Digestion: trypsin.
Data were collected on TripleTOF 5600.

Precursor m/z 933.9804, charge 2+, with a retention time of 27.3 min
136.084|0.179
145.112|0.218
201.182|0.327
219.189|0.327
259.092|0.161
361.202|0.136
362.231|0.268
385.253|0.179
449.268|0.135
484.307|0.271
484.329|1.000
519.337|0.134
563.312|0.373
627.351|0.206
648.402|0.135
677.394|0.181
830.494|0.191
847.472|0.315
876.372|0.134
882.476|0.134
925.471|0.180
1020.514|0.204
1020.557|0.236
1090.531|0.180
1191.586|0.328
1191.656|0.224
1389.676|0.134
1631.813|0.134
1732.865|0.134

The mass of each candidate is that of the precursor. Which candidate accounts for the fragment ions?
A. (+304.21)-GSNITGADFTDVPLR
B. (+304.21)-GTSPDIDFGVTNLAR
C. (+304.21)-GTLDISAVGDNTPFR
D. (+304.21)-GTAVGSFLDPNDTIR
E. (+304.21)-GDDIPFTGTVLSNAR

A, i.e. (+304.21)-GSNITGADFTDVPLR. Count the b and y ions that match: 9 for A, 1 for B, 1 for C, 2 for D and 1 for E.

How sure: 0.99
Assigned peaks: 362.231 = b1; 385.253 = y3; 449.268 = b2; 484.329 = y4; 563.312 = b3; 847.472 = y7; 925.471 = precursor-17^2; 1020.514 = b8; 1090.531 = y10; 1191.586 = y11